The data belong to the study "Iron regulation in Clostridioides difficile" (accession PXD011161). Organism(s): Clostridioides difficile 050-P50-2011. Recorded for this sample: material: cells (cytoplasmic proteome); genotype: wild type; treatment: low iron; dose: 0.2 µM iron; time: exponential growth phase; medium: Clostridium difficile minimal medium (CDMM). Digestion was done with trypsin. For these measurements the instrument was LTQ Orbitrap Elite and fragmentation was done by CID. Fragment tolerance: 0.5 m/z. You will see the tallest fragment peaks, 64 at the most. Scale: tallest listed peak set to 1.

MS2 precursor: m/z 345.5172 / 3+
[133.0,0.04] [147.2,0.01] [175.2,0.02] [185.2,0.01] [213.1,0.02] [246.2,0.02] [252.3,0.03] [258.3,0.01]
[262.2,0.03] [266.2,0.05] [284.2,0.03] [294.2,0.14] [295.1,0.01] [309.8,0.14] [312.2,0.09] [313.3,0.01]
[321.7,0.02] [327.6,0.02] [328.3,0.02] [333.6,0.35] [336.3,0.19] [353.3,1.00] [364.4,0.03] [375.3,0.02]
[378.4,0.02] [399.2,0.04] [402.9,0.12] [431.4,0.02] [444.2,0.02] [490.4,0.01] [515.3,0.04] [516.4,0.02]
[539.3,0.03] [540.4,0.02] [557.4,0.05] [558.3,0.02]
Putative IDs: {"ETVSDKIDK": "99%"}
Chemical formula: C43H75N11O18
Matched intensity: 54%
Backbone bonds with an ion: 5 of 8
Order not fixed by the main ion series: E1-T2, K6-I7, D8-K9
Annotation: b2-H2O (213.1); y4++ (252.3); y2 (262.2); y5++ (309.8); b3-H2O (312.2); y6++ (353.3); b4-H2O (399.2); y7++ (402.9)